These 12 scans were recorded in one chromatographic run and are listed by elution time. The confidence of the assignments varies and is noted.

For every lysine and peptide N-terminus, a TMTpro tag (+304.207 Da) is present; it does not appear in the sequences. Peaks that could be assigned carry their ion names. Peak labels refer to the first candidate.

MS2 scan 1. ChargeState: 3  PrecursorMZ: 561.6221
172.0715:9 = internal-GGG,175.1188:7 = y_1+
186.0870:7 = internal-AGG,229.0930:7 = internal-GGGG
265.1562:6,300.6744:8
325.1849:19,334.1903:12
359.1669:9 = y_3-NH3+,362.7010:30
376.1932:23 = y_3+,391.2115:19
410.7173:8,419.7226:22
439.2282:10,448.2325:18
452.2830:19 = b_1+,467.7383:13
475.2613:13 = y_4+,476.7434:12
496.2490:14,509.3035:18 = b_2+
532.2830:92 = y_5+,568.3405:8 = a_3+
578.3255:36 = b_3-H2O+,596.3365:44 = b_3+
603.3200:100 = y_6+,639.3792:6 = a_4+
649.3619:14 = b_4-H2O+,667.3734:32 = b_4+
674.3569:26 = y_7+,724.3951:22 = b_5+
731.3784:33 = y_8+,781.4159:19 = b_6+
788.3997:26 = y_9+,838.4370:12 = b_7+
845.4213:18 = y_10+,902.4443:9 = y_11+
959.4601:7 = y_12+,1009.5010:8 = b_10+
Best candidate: FGSAGGGGGGAAGVNSR - 0.99
Modified residues: only the fixed ones | Molecular formula: C63[13C]7H112N22[15N]2O24 | Bonds covered: 15 of 16 | Organism: Bdellovibrio bacteriovorus

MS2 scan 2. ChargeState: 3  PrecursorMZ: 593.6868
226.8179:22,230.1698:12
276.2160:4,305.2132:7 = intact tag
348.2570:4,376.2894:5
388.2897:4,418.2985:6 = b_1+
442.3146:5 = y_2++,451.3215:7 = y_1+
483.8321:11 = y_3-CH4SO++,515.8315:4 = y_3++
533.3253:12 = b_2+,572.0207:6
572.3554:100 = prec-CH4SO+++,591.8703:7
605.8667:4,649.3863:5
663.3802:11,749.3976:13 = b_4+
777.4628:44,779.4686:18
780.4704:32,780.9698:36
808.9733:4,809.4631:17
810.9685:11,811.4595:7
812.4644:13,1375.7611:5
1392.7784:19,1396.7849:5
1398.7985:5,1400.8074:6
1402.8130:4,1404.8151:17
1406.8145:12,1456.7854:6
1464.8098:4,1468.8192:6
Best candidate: LDTDM[+15.9949]KK - 0.90
Modified residues: oxidation on M5 | Molecular formula: C59[13C]21H138N12[15N]6O23S | Bonds covered: 5 of 6 | Organism: Bdellovibrio bacteriovorus

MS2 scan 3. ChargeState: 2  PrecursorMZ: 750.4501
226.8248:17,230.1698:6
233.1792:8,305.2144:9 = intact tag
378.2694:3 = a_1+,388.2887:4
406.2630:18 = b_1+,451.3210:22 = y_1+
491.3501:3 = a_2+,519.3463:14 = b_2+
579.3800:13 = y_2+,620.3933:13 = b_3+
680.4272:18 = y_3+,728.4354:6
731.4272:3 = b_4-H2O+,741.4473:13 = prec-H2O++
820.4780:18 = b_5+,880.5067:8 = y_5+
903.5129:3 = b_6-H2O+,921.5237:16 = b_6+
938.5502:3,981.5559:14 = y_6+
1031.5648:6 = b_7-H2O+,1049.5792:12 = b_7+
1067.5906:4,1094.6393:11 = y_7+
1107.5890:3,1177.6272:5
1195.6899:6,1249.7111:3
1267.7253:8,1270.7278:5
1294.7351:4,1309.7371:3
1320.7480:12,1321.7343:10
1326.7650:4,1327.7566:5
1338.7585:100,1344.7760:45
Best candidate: TLTEATQK - 0.99
Modified residues: only the fixed ones | Molecular formula: C53[13C]14H116N12[15N]4O21 | Bonds covered: 6 of 7 | Organism: Bdellovibrio bacteriovorus

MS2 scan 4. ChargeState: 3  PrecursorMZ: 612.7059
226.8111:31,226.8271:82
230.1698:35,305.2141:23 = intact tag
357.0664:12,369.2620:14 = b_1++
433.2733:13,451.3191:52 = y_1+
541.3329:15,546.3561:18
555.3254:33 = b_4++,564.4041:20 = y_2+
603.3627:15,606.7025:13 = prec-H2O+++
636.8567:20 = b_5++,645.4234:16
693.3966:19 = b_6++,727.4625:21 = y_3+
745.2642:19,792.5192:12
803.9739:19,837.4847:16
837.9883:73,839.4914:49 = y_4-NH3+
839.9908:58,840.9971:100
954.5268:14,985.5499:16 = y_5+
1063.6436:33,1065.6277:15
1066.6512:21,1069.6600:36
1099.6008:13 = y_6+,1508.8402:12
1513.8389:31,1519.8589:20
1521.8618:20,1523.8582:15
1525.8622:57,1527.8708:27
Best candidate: KNEEYLK - 0.99
Modified residues: only the fixed ones | Molecular formula: C65[13C]21H141N13[15N]6O23 | Bonds covered: 5 of 6 | Organism: Bdellovibrio bacteriovorus

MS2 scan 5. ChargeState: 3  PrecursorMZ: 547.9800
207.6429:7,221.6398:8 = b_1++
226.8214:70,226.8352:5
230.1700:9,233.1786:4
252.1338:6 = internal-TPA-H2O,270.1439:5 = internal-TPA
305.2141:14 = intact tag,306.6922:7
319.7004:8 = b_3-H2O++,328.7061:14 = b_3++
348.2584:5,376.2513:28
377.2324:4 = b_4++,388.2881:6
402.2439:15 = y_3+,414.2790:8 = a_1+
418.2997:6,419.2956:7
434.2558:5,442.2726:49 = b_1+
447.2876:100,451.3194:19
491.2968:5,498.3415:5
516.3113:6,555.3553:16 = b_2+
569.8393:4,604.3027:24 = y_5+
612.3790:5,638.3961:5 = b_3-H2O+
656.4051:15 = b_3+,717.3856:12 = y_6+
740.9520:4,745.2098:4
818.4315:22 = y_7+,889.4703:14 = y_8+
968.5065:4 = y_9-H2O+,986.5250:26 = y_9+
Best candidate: HLTPATISDINR - 0.99
Modified residues: only the fixed ones | Molecular formula: C65[13C]7H121N19[15N]2O22 | Bonds covered: 8 of 11 | Organism: Bdellovibrio bacteriovorus

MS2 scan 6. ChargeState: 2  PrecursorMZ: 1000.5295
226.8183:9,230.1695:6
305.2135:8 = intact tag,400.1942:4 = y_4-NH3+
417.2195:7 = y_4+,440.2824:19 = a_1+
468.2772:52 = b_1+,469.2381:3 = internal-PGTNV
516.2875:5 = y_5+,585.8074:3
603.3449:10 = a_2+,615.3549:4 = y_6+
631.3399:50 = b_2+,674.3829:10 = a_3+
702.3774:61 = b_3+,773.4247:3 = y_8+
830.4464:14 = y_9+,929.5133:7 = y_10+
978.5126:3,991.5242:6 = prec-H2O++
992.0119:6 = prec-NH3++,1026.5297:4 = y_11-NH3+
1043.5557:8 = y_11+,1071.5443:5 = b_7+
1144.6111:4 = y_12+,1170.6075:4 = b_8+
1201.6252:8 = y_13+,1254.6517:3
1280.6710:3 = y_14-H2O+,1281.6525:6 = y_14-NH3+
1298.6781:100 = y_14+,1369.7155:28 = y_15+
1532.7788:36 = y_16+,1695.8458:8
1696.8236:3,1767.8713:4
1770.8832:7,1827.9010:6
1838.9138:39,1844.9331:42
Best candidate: YYAPGTNVGGTVVGGQR - 0.99
Modified residues: only the fixed ones | Molecular formula: C82[13C]7H139N23[15N]2O27 | Bonds covered: 12 of 16 | Organism: Bdellovibrio bacteriovorus

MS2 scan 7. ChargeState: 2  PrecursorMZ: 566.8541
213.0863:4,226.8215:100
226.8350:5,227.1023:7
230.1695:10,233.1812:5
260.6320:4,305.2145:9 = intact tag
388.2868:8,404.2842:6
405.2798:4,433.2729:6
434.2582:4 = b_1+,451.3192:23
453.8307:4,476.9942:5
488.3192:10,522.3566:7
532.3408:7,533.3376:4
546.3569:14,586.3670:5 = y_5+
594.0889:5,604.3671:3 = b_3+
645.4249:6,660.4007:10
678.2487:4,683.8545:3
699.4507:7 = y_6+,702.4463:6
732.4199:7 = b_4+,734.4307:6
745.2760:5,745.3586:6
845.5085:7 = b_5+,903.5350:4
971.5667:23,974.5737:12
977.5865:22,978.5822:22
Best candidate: ELGQLIR - 0.90
Modified residues: only the fixed ones | Molecular formula: C44[13C]7H90N12[15N]2O14 | Bonds covered: 5 of 6 | Organism: Bdellovibrio bacteriovorus

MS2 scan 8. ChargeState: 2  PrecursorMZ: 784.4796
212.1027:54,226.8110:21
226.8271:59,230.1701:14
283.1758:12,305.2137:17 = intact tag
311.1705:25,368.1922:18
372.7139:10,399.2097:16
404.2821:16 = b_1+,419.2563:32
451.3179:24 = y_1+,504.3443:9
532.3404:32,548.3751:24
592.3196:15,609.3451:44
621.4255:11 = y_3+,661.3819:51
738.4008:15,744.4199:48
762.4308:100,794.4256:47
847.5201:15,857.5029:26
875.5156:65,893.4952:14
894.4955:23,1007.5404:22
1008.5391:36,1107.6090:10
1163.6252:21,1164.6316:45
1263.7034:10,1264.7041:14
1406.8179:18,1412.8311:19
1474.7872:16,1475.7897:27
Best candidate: VISEDVGLK - 0.50
Probably co-isolated: NLETIPNVGVNVGQPISHR [z=3] - y_3+ 399.2097, b_2+ 532.3404, y_5+ 609.3451, b_3+ 661.3819, b_4+ 762.4308, y_7+ 794.4256, b_5+ 875.5156, y_8+ 893.4952, y_9+ 1007.5404, y_11+ 1163.6252

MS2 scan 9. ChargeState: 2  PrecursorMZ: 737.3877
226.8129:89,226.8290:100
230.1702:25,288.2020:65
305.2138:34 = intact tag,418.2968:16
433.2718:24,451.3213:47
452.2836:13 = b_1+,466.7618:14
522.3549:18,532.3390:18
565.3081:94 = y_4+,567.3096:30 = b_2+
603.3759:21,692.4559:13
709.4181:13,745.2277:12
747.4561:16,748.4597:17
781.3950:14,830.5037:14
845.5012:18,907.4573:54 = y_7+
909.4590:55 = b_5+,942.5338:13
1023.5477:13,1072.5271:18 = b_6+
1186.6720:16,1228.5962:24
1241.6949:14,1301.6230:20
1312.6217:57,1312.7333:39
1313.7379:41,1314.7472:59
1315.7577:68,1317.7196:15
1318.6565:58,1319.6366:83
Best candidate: FDLNDYVQR - 0.95
Modified residues: only the fixed ones | Molecular formula: C60[13C]7H101N15[15N]2O20 | Bonds covered: 4 of 8 | Organism: Bdellovibrio bacteriovorus

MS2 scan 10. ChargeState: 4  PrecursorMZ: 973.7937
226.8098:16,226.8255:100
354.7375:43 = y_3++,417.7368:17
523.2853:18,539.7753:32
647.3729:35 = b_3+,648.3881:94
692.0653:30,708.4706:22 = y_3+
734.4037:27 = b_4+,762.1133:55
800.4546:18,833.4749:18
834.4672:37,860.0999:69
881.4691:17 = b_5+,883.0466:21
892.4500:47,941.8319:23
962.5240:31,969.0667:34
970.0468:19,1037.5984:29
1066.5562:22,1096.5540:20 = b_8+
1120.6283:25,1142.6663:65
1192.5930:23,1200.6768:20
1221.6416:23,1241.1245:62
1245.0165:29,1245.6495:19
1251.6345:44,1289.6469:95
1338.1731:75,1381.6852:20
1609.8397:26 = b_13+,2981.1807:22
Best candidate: DNISFGTGVTVVDPLHGDIVKPAQDTRK - 0.60

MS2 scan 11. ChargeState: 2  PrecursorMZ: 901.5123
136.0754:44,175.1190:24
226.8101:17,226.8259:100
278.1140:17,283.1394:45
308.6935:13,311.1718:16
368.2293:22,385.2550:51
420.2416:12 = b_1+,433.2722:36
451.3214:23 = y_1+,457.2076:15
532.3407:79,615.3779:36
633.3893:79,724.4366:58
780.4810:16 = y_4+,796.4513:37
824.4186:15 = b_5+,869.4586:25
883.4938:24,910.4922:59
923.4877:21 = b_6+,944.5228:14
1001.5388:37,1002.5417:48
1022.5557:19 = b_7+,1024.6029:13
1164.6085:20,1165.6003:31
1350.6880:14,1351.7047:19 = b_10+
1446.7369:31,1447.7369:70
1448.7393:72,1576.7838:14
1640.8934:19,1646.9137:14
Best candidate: DSVSMVVSELK - 0.90
Modified residues: only the fixed ones | Molecular formula: C66[13C]14H138N14[15N]4O25S | Bonds covered: 5 of 10 | Organism: Bdellovibrio bacteriovorus
Probably co-isolated: GAVTYNLTEPGQYGGYPLEPLR [z=3] - y_1+ 175.1190, y_3+ 385.2550, b_2+ 433.2722, b_3+ 532.3407, b_4+ 633.3893, y_6+ 724.4366, b_5+ 796.4513, b_6+ 910.4922, y_8+ 944.5228, y_9+ 1001.5388, y_10+ 1164.6085, y_13+ 1446.7369

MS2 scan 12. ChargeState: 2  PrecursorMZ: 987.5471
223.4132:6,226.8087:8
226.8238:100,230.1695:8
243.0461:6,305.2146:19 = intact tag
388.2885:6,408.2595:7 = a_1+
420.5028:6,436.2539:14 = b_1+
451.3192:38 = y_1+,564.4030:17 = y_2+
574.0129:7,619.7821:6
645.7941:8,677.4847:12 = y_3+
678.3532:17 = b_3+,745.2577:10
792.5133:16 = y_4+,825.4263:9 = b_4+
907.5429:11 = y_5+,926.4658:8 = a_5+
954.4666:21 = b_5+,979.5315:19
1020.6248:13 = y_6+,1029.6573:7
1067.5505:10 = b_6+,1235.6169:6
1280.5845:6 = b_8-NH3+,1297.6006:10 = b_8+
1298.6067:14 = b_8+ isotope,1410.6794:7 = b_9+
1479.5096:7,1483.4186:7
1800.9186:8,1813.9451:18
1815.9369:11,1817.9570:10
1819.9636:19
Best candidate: MNQFEIDDLLK - 0.99
Modified residues: only the fixed ones | Molecular formula: C76[13C]14H146N16[15N]4O26S | Bonds covered: 9 of 10 | Organism: Bdellovibrio bacteriovorus

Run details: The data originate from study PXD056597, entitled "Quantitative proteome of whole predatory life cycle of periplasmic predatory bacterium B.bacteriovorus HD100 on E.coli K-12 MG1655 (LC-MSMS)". Material from Bdellovibrio bacteriovorus HD100 was analysed. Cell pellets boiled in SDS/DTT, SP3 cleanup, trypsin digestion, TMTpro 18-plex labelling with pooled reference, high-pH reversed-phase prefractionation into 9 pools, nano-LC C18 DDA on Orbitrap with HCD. The sample: strain: HD100 and K-12 MG1655; material: cell pellet; genotype: wild type; medium: Ca/HEPES buffer. Protease for the digest: trypsin. Spectrometer: Orbitrap Fusion Lumos.